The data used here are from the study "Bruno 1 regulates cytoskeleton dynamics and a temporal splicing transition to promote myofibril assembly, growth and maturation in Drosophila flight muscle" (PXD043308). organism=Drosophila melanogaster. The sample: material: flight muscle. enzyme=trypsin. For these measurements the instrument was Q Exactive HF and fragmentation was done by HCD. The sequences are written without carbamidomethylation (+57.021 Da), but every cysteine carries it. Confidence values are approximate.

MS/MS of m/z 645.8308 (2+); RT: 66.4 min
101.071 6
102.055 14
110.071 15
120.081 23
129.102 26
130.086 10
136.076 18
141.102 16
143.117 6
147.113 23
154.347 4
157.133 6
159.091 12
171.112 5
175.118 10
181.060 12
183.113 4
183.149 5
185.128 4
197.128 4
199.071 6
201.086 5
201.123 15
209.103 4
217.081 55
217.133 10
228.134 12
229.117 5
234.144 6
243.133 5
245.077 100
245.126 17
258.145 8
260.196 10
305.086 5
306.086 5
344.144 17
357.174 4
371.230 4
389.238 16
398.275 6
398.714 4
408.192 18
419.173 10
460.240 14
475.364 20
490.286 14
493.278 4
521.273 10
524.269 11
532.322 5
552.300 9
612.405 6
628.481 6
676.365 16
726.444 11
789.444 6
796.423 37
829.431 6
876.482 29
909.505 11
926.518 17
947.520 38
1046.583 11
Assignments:
  102.055 E immonium
  129.102 y1-H2O+
  130.086 y1-NH3+
  143.117 int. VA-CO
  147.113 y1+
  159.091 W immonium
  171.112 int. VA
  183.113 int. SL-H2O
  201.123 int. SL
  217.081 a2+
  229.117 int. EV
  243.133 int. EL
  245.077 b2+
  258.145 int. VAS
  260.196 y2+
  344.144 b3+
  371.230 y3-H2O+
  389.238 y3+
  490.286 y4+
  676.365 y5+
  789.444 y6+
  876.482 y7+
  947.520 y8+
  1046.583 y9+
Peptide: DEVASLWTELK [0.99]
Precursor mass error: -2.5 ppm | Share of listed intensity explained: 53% | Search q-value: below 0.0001 | Species: Drosophila melanogaster | Neutral mass: 1289.647 Da